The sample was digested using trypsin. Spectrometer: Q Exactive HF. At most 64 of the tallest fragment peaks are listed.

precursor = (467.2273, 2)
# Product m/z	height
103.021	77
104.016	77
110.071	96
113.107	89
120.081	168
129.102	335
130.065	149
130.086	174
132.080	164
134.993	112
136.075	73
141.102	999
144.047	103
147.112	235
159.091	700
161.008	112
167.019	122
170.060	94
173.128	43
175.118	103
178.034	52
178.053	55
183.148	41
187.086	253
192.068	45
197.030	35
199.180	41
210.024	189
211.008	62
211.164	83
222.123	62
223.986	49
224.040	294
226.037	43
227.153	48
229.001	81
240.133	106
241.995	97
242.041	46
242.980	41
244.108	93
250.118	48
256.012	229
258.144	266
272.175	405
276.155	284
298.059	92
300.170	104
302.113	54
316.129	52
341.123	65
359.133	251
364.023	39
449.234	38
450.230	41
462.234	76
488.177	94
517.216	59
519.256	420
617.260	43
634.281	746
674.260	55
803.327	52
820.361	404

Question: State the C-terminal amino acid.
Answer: Lysine (K)

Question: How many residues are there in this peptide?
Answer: The peptide has 7 residues.

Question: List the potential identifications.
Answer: LWDGWEK 99%

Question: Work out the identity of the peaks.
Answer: y1-H2O 129.102; y1-NH3 130.086; y1 147.112; imm. W 159.091; GW internal 244.108; y2-H2O 258.144; a2 272.175; y2 276.155; b2 300.170; WD internal 302.113; WE internal 316.129; WDG internal 359.133; y3 462.234; DGWE internal 488.177; y4 519.256; y5-NH3 617.260; y5 634.281; y6-NH3 803.327; y6 820.361

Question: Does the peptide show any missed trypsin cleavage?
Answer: Zero missed sites.